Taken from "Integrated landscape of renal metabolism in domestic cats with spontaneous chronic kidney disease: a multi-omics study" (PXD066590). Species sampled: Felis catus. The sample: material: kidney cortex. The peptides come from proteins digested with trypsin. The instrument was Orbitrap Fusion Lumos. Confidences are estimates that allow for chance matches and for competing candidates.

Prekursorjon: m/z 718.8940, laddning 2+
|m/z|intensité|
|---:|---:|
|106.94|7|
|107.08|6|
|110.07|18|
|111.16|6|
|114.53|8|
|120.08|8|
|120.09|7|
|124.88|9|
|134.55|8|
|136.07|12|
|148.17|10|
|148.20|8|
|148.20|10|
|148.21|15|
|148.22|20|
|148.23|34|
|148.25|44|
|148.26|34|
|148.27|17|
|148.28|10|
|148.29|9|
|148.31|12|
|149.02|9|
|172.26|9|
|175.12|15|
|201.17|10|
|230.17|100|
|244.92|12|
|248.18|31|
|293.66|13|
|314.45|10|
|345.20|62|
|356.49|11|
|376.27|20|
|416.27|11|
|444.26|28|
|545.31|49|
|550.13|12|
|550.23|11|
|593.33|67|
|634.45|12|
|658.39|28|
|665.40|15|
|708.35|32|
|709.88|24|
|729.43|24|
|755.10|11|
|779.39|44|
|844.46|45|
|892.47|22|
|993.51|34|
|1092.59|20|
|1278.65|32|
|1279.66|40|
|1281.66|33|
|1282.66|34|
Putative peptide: [+229.1629]-DVTIADC[+57.0215]GK[+229.1629]
Match probability: 0.99
Competing matches: n/a
Mods: a TMT 6/10/11-plex tag on the N-terminus, carbamidomethylation on C7 and a TMT 6/10/11-plex tag on K9; Molecular formula: C55[13C]8H107N13[15N]2O20S; Mass error: -0.8 ppm; Bonds covered: 7 of 8; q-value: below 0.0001; Residues whose order the peaks leave open: C7-G8
Ions assigned: 230.17 whole tag, 345.20 b1, 376.27 y1, 416.27 a2, 444.26 b2, 545.31 b3, 593.33 y3, 658.39 b4, 708.35 y4, 709.88 parent-H2O++, 729.43 b5, 779.39 y5, 844.46 b6, 892.47 y6, 993.51 y7, 1092.59 y8